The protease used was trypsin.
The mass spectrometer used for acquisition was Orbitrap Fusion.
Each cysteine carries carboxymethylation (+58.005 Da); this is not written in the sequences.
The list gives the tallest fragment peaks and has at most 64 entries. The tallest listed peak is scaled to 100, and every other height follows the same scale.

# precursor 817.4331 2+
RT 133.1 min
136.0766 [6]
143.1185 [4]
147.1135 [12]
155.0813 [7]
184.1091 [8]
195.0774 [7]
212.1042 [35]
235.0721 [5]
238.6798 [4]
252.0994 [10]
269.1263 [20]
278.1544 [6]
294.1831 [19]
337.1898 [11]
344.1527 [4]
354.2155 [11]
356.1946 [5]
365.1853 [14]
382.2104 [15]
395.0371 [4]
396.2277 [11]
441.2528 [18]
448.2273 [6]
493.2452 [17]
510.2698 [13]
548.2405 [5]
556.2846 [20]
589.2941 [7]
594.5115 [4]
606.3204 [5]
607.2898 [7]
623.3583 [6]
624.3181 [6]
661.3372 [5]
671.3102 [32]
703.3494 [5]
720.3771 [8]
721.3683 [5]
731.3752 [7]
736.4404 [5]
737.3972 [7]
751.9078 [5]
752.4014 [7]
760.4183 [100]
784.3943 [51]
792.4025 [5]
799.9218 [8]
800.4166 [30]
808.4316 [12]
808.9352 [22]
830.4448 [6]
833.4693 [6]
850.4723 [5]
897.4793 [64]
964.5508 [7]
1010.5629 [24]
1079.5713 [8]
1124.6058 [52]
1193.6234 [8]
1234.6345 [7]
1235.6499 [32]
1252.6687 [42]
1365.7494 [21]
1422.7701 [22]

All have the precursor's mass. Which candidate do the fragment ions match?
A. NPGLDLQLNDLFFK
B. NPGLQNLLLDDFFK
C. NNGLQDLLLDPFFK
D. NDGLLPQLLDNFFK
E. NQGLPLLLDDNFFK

B, that is, NPGLQNLLLDDFFK.

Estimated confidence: 0.99
Identified fragments: y1 (147.1135) | int(PG) (155.0813) | a2 (184.1091) | b2-NH3 (195.0774) | b2 (212.1042) | b3-NH3 (252.0994) | b3 (269.1263) | y2 (294.1831) | a4 (354.2155) | int(LQN) (356.1946) | b4-NH3 (365.1853) | b4 (382.2104) | int(PGLQ) (396.2277) | y3 (441.2528) | b5-NH3 (493.2452) | b5 (510.2698) | y4 (556.2846) | b6-NH3 (607.2898) | int(PGLQNL) (623.3583) | b6 (624.3181) | y5 (671.3102) | b7-NH3 (720.3771) | b7 (737.3972) | y13-NH3²⁺ (751.9078) | y13²⁺ (760.4183) | y6 (784.3943) | prec-H2O²⁺ (808.4316) | prec-H2O²⁺ iso1 (808.9352) | y7 (897.4793) | y8 (1010.5629) | y9 (1124.6058) | b11 (1193.6234) | y10-NH3 (1235.6499) | y10 (1252.6687) | y11 (1365.7494) | y12 (1422.7701)